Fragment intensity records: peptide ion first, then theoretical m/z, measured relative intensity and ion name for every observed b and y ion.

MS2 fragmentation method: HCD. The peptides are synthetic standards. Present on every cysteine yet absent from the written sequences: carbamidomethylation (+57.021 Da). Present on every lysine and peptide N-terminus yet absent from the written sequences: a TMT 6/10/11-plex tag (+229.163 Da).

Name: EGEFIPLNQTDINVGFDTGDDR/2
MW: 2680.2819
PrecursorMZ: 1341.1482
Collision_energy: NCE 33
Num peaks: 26
175.1190 26 y1
290.1459 48 y2
359.2128 14 b1
405.1729 2 y3
416.2343 3 b2
462.1943 3 y4
545.2769 31 b3
563.2420 53 y5
678.2689 5 y6
692.3453 68 b4
805.4293 100 b5
825.3373 3 y7
882.3588 13 y8
902.4821 3 b6
938.9372 2 y17++
981.4272 5 y9
1015.5662 7 b7
1095.4701 8 y10
1129.6091 4 b8
1208.5542 21 y11
1257.6677 3 b9
1424.6288 3 y13
1473.7423 8 b11
1552.6874 1 y14
1586.8263 2 b12
1876.8672 8 y17

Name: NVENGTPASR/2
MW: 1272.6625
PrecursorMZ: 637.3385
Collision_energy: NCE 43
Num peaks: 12
175.1190 78 y1
262.1510 29 y2
344.2131 100 b1
430.2408 49 y4
443.2816 42 b2
572.3242 30 b3
588.3100 29 y6
702.3529 29 y7
743.3885 55 b5
831.3955 35 y8
844.4362 27 b6
930.4639 29 y9

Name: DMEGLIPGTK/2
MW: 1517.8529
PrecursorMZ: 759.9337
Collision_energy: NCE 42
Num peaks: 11
345.1971 80 b1
376.2757 29 y1
476.2376 21 b2
477.3234 9 y2
534.3448 15 y3
605.2802 37 b3
631.3976 100 y4
662.3017 97 b4
744.4817 6 y5
775.3857 59 b5
888.4698 12 b6

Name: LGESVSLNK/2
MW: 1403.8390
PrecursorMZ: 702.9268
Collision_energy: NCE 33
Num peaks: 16
343.2543 90 b1
376.2757 62 y1
400.2757 28 b2
490.3187 62 y2
529.3184 82 b3
603.4027 33 y3
616.3503 54 b4
690.4348 100 y4
715.4188 59 b5
789.5032 26 y5
802.4508 38 b6
876.5352 56 y6
915.5349 21 b7
1005.5778 10 y7
1029.5778 23 b8
1062.5992 67 y8

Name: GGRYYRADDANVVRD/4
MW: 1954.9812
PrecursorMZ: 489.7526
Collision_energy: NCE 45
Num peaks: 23
134.0448 6 y1
250.6608 45 b3++
287.1917 9 b1
290.1459 47 y2
328.1855 26 b6+++
332.1924 15 b4++
344.2131 23 b2
351.8646 6 b7+++
389.2143 62 y3
390.2069 100 b8+++
413.7241 24 b5++
428.5492 84 b9+++
488.2827 38 y4
490.2425 61 b11+++
527.2932 6 b7++
557.2729 7 y14+++
584.8067 18 b8++
602.3256 30 y5
642.3201 20 b9++
673.3628 56 y6
677.8387 7 b10++
734.8602 24 b11++
788.3897 17 y7

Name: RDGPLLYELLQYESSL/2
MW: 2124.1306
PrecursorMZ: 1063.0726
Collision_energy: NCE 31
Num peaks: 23
132.1019 2 y1
219.1339 9 y2
306.1660 7 y3
386.2713 7 b1
501.2982 44 b2
587.3269 25 b8++
598.2719 10 y5
643.8690 31 b9++
700.4109 44 b10++
726.3304 6 y6
764.4402 94 b11++
768.4565 10 b5
845.9719 44 b12++
881.5406 18 b6
910.4932 100 b13++
952.4986 5 y8
954.0092 57 b14++
997.5253 31 b15++
1044.6040 15 b7
1173.6465 25 b8
1286.7306 18 b9
1399.8147 30 b10
1527.8733 15 b11

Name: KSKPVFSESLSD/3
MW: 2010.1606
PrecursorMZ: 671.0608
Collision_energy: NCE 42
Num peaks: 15
134.0448 49 y1
221.0768 100 y2
294.2177 7 b1++
334.1609 2 y3
337.7337 6 b2++
516.3627 69 b3++
564.8890 10 b4++
587.4281 24 b1
614.4232 62 b5++
674.4601 34 b2
687.9575 47 b6++
731.4734 51 b7++
795.9948 59 b8++
839.5107 25 b9++
1031.7180 4 b3

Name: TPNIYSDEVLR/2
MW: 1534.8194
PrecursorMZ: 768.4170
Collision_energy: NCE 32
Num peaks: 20
175.1190 38 y1
288.2030 5 y2
331.2179 100 b1
387.2714 16 y3
516.3140 46 y4
542.3136 9 b3
603.3117 3 y10++
631.3409 2 y5
655.3976 15 b4
718.3730 7 y6
818.4610 7 b5
881.4363 10 y7
905.4930 3 b6
994.5204 3 y8
1020.5200 15 b7
1108.5634 3 y9
1149.5625 9 b8
1205.6161 42 y10
1248.6310 5 b9
1361.7150 4 b10

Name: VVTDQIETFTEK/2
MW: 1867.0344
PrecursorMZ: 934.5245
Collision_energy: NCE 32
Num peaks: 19
329.2386 100 b1
376.2757 83 y1
428.3070 65 b2
505.3183 26 y2
529.3547 21 b3
606.3660 33 y3
644.3817 89 b4
753.4344 18 y4
772.4402 32 b5
854.4821 29 y5
885.5243 22 b6
983.5247 19 y6
1014.5669 13 b7
1096.6088 8 y7
1115.6146 5 b8
1224.6674 10 y8
1339.6943 3 y9
1440.7419 3 y10
1539.8104 2 y11

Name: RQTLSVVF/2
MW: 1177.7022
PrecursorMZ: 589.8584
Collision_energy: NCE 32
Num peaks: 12
166.0863 19 y1
265.1547 21 y2
364.7345 4 b4++
386.2713 3 b1
408.2505 52 b5++
457.7847 96 b6++
507.3189 100 b7++
615.3776 2 b3
728.4617 4 b4
815.4937 29 b5
914.5621 63 b6
1013.6305 13 b7

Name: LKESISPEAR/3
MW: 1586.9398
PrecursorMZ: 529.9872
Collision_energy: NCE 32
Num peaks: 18
175.1190 16 y1
246.1561 78 y2
343.2543 3 b1
350.7597 4 b2++
415.2810 13 b3++
458.7970 11 b4++
472.2514 3 y4
515.3391 14 b5++
558.8551 33 b6++
559.2834 4 y5
607.3815 2 b7++
623.3536 9 y9++
671.9028 100 b8++
707.4213 14 b9++
759.3995 6 y7
888.4421 2 y8
1029.6709 1 b5
1116.7029 1 b6